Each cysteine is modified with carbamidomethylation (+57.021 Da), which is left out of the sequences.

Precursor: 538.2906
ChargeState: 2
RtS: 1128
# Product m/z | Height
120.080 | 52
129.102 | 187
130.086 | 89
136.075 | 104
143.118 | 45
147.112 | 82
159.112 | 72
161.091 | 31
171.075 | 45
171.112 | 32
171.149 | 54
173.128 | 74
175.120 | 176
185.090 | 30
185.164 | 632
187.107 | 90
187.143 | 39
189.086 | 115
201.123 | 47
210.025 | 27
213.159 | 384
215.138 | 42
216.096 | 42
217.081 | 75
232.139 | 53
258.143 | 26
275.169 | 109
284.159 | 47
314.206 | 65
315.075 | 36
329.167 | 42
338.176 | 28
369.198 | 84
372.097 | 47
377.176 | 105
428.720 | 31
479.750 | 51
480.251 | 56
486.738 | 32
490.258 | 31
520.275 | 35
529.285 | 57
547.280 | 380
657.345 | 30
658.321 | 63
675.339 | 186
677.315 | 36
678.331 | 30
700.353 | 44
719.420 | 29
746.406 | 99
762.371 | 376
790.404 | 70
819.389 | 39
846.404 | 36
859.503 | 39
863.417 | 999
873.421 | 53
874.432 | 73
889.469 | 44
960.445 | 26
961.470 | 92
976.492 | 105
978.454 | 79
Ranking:
1. VLTSQGISDR (secure, 99%)
Elemental formula: C44H78N14O17
Calculated mass: 1074.5669 Da
Mass error: -0.3 ppm
Explained intensity: 66%
Backbone bonds with an ion: 8 of 9
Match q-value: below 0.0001
Protein: Ectopic P granules protein 2 (epg-2, Q95XR4)
Protein positions: 612-621
Observed mass: 1074.567 Da
Residues whose order the peaks leave open: S8-D9
Peak identities: {"143.118": "int(GI-CO)", "161.091": "int(TS-CO)", "171.075": "int(TS-H2O)", "171.112": "int(GI)", "173.128": "int(IS-CO)", "175.120": "y1", "185.164": "a2", "187.143": "int(LT-CO)", "189.086": "int(TS)", "201.123": "int(IS)", "213.159": "b2", "215.138": "int(LT)", "216.096": "int(SQ)", "258.143": "int(GIS)", "314.206": "b3", "329.167": "y6-H2O(2+)", "338.176": "y6(2+)", "377.176": "y3", "479.750": "y9-H2O(2+)", "480.251": "y9-H2O(2+)+i", "490.258": "y4", "529.285": "p-H2O(2+)", "547.280": "y5", "675.339": "y6", "762.371": "y7", "863.417": "y8", "976.492": "y9"}

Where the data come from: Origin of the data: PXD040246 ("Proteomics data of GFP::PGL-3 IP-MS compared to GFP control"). Sample: Caenorhabditis elegans. Sample details: material: embryos; treatment: heat stress (26 °C); extract: GFP-Trap immunoprecipitation. Protease used: trypsin. Fragmentation by HCD; spectra measured on Orbitrap Exploris 480.